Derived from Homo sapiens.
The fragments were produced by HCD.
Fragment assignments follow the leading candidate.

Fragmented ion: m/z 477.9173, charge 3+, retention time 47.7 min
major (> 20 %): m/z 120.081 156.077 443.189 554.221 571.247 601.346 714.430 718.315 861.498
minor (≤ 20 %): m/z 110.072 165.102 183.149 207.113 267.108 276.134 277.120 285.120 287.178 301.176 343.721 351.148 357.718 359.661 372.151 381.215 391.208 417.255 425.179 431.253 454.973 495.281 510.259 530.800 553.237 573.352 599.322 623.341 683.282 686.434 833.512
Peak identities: 156.08 = y(1) +H | 285.12 = y(2) +E | 372.15 = y(3) +S | 443.19 = y(4) +A | 571.25 = y(5) +Q | 718.32 = y(6) +F | 359.66 = y(6)++ | 599.32 = y(10)++ | 391.21 = b(3) +SFR | 601.35 = b(5) +PL | 301.18 = b(5)++ | 714.43 = b(6) +L | 357.72 = b(6)++ | 861.50 = b(7) +F | 431.25 = b(7)++ | 495.28 = b(8)++ +Q | 530.80 = b(9)++ +A | 267.11 = y(2)-H2O | 425.18 = y(4)-H2O | 553.24 = y(5)-H2O | 554.22 = y(5)-NH3 | 277.12 = y(5)-H2O++ | 351.15 = y(6)-NH3++ | 207.11 = a(2) | 573.35 = a(5) | 686.43 = a(6) | 276.13 = int. FQ | 110.07 = imm. H | 120.08 = imm. F
Top candidate: SFRPLLFQASEH
Est. probability: 0.99
Mass error: -0.4 ppm; Explained intensity: 89%; Protein match: Conserved oligomeric Golgi complex subunit 5 (COG5, Q9UP83); Location: 752-763; Precursor neutral mass: 1430.730 Da